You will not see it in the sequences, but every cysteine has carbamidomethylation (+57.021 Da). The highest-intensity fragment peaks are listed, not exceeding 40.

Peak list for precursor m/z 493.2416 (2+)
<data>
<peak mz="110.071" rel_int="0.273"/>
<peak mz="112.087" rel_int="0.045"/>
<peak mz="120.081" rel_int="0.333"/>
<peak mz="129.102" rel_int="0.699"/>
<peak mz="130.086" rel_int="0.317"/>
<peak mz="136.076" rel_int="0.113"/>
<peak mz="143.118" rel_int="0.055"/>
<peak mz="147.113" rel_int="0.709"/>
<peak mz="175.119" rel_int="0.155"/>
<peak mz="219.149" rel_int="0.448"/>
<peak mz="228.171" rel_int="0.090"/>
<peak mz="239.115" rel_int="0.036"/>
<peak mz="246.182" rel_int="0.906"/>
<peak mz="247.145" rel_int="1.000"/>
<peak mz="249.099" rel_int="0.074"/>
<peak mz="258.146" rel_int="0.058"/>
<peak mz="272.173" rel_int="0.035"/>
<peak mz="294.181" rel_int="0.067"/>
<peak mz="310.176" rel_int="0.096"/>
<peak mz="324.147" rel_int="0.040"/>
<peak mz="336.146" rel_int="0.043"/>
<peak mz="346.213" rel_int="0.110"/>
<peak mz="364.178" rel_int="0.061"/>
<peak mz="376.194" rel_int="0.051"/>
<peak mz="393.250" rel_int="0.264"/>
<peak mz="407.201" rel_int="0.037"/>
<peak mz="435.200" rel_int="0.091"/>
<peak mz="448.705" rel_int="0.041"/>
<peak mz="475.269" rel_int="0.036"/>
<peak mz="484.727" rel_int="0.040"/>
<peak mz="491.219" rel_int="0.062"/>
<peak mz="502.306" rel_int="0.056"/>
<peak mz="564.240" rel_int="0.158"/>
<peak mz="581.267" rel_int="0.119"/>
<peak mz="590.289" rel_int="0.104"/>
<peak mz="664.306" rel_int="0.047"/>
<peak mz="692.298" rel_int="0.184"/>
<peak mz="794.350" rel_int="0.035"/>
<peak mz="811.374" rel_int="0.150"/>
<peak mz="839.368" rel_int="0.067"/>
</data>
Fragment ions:
y1 147.113
y1-H2O 129.102
imm. F 120.081
y1-NH3 130.086
b5 692.298
b4 564.240
a6 811.374
imm. Y 136.076
b3 435.200
b6 839.368
y2 294.181
a5 664.306
imm. R-NH3 112.087
prec-NH3^2+ 484.727
a3 407.201
Suggested sequence: RYDEQFK, 0.99
Formula: C44H64N12O14 | Calculated mass: 984.4665 Da | Mass error: +2.2 ppm | Explained intensity: 42% | Bonds covered: 4 of 6 | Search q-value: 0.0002 | Observed mass: 984.469 Da | Order not fixed by the main ion series: R1-D3

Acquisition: Protein cleavage by trypsin. MS/MS on Orbitrap Exploris 480, fragmentation by HCD.